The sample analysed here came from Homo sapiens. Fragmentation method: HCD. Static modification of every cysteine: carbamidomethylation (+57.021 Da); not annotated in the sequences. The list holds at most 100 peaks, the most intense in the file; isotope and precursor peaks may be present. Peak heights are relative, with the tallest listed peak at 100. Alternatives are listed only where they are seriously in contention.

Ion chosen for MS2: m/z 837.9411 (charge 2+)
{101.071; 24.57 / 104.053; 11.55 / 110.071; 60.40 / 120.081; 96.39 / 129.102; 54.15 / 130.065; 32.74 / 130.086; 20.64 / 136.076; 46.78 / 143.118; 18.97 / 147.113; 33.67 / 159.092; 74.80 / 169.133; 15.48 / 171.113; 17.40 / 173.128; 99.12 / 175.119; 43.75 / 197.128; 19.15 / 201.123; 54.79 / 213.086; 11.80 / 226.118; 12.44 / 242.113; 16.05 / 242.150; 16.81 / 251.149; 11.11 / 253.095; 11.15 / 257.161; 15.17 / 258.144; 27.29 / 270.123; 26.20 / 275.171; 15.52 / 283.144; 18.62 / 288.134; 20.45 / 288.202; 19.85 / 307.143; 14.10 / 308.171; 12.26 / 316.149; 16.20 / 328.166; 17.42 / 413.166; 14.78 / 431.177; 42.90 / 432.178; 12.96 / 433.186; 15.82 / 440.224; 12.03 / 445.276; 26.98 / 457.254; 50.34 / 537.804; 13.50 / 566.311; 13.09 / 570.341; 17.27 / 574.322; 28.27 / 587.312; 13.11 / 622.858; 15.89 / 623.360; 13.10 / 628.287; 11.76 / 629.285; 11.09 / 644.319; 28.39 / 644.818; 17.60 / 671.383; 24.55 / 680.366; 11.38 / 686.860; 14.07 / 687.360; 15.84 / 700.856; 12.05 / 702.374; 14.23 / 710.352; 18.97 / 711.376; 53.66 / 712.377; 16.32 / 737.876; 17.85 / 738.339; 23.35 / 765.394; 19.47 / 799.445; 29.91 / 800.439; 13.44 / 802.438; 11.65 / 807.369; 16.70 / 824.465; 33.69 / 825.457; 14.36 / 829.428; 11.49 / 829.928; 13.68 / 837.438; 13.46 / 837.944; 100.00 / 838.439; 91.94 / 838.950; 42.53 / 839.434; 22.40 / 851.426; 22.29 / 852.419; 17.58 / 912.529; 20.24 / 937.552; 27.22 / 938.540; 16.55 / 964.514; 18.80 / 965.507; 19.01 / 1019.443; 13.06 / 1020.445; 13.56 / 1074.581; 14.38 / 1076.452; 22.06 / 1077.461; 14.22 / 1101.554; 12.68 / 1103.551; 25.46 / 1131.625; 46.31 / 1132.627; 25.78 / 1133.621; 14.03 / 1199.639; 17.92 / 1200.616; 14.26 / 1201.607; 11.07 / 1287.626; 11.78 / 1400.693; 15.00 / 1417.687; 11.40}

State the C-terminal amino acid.
K = lysine.

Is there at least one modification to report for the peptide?
No modification to report.

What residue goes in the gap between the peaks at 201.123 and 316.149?
Between the peaks lies a gap of 115.026, matching aspartate (D), for which the residue mass is 115.027.

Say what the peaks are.
- 837.944: parent^2+
- 173.128: a2
- 838.439: parent^2+ isotope
- 110.071: Imm-H
- 201.123: b2
- 129.102: y1-18
- 711.376: y6
- 1131.625: y10
- 431.177: b4
- 824.465: y7
- 147.113: y1
- 644.319: b12^2+
- 574.322: y5
- 258.144: y2-17
- 937.552: y8
- 445.276: y4
- 1132.627: y10 isotope
- 101.071: Imm-Q
- 738.339: b7
- 851.426: b8
- 130.086: y1-17
- 964.514: b9
- 737.876: y13^2+
- 644.818: b12^2+ isotope
- 712.377: y6 isotope
- 316.149: b3
- 622.858: y11^2+
- 275.171: y2
- 257.161: y2-18
- 1400.693: b13
- 413.166: b4-18
- 1133.621: y10 2nd isotope
- 829.928: parent-17^2+ isotope
- 537.804: y9^2+
- 623.360: y11^2+ isotope
- 566.311: y10^2+
- 432.178: b4 isotope
- 1101.554: b10
- 308.171: int IGH
- 700.856: b13^2+
- 1287.626: b12
- 829.428: parent-17^2+
- 680.366: y12^2+

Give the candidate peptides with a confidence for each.
1. SIDDIGHLIHEGLQK, probability 99%